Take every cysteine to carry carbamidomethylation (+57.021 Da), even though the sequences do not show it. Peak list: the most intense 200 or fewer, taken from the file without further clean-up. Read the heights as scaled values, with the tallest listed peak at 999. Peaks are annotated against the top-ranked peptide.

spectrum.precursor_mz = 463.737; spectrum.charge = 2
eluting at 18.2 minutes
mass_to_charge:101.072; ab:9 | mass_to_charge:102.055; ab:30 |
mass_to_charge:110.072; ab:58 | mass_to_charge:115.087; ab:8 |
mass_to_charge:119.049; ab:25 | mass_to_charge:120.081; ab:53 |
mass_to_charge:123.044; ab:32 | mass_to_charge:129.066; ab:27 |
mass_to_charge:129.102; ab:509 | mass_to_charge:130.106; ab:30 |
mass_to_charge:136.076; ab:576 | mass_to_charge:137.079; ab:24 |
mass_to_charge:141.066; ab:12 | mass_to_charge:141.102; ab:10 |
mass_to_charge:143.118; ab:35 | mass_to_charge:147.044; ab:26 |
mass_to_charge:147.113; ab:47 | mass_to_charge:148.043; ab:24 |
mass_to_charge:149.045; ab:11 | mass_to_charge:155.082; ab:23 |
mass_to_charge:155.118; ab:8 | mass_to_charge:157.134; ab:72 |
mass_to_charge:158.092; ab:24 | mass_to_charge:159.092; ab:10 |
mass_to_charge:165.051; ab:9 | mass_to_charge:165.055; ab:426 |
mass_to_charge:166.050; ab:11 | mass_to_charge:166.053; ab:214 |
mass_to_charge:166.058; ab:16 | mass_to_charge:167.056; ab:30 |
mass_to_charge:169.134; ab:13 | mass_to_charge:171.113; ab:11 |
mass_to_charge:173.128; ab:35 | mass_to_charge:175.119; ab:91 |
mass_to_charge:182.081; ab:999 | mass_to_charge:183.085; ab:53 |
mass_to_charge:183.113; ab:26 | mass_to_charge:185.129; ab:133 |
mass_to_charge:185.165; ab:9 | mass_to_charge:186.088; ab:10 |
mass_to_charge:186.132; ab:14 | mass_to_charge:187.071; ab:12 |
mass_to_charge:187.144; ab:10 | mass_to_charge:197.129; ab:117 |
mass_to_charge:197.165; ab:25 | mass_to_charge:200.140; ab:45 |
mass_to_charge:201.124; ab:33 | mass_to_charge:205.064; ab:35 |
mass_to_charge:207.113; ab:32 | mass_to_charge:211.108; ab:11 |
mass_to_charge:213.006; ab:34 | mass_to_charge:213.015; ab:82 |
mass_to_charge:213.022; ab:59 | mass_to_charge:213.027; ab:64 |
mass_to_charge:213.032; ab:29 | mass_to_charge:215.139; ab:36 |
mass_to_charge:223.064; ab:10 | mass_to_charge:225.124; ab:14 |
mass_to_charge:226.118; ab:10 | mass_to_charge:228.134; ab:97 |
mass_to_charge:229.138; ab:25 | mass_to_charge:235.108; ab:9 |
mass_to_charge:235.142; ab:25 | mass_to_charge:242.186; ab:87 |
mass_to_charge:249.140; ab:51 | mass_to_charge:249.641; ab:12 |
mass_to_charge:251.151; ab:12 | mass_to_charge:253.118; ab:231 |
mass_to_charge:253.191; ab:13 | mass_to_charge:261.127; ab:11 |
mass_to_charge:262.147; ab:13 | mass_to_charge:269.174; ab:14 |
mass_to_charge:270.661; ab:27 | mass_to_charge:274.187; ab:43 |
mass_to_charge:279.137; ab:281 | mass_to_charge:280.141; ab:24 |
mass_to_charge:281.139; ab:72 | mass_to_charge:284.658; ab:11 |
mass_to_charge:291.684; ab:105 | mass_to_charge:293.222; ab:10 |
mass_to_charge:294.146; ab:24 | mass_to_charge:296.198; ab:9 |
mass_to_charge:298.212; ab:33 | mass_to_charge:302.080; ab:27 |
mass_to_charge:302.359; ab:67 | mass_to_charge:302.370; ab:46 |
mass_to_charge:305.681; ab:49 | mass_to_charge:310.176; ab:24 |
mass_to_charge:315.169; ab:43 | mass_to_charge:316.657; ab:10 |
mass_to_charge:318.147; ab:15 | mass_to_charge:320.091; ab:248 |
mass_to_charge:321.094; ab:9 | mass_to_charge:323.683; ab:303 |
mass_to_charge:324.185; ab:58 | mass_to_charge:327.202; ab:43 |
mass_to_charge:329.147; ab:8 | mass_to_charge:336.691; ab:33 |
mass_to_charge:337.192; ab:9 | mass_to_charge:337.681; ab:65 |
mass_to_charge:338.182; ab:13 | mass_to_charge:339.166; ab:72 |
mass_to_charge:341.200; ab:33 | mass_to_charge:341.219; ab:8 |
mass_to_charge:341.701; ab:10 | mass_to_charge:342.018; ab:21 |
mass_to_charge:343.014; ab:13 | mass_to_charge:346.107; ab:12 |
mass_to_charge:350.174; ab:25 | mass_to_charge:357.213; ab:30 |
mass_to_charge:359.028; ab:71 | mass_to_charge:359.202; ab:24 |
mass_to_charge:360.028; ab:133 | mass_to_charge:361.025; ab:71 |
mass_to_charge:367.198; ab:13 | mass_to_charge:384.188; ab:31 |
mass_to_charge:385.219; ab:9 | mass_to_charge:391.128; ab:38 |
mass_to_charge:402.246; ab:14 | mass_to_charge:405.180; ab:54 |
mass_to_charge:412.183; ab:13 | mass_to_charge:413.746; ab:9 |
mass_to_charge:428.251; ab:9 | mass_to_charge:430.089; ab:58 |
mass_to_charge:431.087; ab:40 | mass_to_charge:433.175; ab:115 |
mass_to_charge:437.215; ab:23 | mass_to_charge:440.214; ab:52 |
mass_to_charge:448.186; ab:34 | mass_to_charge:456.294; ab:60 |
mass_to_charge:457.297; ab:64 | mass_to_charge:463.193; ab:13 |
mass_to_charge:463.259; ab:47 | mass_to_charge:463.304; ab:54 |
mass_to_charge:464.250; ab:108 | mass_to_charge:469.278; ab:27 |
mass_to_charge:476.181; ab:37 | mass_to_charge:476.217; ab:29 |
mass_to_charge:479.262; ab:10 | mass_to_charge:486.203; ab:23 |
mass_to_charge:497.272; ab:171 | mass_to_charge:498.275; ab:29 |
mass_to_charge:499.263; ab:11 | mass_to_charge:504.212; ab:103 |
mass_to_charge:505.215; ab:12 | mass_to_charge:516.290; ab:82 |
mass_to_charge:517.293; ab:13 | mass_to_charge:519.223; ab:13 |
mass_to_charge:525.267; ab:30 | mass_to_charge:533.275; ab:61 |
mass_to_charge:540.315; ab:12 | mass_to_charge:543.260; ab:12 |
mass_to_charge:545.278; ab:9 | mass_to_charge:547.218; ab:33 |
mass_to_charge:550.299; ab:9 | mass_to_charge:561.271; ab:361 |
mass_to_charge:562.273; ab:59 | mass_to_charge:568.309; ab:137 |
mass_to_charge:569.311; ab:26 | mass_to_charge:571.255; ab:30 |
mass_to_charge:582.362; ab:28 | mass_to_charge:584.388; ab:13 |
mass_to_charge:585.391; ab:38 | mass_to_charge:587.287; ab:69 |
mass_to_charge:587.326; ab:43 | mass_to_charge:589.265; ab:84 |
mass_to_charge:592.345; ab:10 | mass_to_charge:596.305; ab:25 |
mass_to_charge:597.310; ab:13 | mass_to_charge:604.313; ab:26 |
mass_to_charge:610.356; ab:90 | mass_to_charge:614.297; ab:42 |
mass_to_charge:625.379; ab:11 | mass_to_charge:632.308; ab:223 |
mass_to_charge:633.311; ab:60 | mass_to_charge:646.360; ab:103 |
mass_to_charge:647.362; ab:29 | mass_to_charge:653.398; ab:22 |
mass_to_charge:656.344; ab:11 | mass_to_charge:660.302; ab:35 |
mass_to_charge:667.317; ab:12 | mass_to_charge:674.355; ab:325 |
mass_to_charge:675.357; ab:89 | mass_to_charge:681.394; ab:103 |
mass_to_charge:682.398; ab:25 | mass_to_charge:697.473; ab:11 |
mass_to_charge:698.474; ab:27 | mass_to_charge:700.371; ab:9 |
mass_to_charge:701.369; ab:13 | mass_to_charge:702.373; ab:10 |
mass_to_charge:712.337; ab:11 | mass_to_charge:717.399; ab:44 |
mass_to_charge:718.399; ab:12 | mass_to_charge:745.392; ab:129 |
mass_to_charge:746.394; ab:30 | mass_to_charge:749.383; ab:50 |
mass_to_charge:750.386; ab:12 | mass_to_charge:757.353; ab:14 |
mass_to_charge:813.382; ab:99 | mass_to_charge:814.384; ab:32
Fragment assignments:
y1+	182.081
immonium Y	136.076
b5+	561.271
b6+	674.355
internal DGM[+15.9949]	320.091
y2+	253.118
b5-CH4SO+	497.272
b7+	745.392
internal DGM[+15.9949]I	433.175
a6+	646.360
b7-CH4SO+	681.394
y7+	813.382
b6-CH4SO+	610.356
b6+ M+1	675.357
b2+	242.186
b5++	281.139
b6++	337.681
a5+	533.275
b5+ M+1	562.273
y1+ M+1	183.085
y7-CH4SO+	749.383
a7+	717.399
internal KDGM[+15.9949]	448.186
y7+ M+1	814.384
b7+ M+1	746.394
b3+	357.213
b5-CH4SO+ M+1	498.275
a6+ M+1	647.362
b7-CH4SO+ M+1	682.398
immonium Y M+1	137.079
internal GM[+15.9949]I	318.147
b6++ M+1	338.182
y7-CH4SO+ M+1	750.386
b5-H2O+	543.260
a7+ M+1	718.399
b6-H2O+	656.344
y2-H2O+	235.108
internal DGM[+15.9949] M+1	321.094
Possible identities:
1) IKDGM[+15.9949]IAY	99%
Modified residues: oxidation on M5; Chemical formula: C41H67N9O13S; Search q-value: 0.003; Measured neutral mass: 925.459 Da; Cleavage: one end was not made by the enzyme

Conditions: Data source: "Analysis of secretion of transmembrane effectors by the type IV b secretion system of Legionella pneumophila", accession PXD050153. The sample was obtained from Legionella pneumophila. Peptides were produced with trypsin as the protease. The instrument was Q Exactive, and the fragmentation method was HCD.